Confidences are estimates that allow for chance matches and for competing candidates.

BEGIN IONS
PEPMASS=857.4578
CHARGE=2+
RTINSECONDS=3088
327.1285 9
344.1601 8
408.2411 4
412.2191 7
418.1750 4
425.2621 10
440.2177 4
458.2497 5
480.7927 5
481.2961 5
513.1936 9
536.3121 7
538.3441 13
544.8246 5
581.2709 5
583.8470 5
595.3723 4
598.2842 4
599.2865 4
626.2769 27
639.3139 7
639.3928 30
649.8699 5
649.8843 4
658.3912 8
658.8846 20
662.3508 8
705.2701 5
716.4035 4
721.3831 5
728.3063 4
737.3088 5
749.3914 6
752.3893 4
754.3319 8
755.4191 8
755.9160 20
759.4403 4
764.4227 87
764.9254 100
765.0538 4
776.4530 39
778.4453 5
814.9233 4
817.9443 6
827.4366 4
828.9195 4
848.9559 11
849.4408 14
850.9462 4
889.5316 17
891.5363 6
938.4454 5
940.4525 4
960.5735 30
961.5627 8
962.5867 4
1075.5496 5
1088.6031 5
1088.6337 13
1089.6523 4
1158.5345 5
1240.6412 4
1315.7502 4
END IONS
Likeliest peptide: ADPDNLQALHTLHLR
Estimated confidence: 0.99
Modified residues: none
Elemental formula: C74H120N24O23
Monoisotopic mass: 1712.8958 Da
Taxon: Homo sapiens
Observed mass: 1712.901 Da
Order taken from the database: A1-D2, P3-D4, H13-R15
Assignments:
m/z 764.93: y13^2+i
m/z 764.42: y13^2
m/z 776.45: y6
m/z 960.57: y8
m/z 639.39: y5
m/z 626.28: b6
m/z 755.92: y13-NH3^2
m/z 889.53: y7
m/z 538.34: y4
m/z 1088.63: y9
m/z 425.26: y3
m/z 327.13: PDN internal
m/z 513.19: b5
m/z 658.39: y11^2
m/z 755.42: y13-H2O^2
m/z 754.33: b7
m/z 536.31: y9-NH3^2
m/z 639.31: PDNLQA internal
m/z 544.82: y9^2
m/z 481.30: y8^2+i
m/z 737.31: b7-NH3
m/z 938.45: b9
m/z 480.79: y8^2
m/z 649.87: y11-NH3^2
m/z 1315.75: y11
m/z 598.28: a6
m/z 408.24: y3-NH3

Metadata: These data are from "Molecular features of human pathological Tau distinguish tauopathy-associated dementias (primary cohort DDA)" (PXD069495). The sample analysed here came from Homo sapiens. For digestion, trypsin was used. Note that the instrument was timsTOF Pro.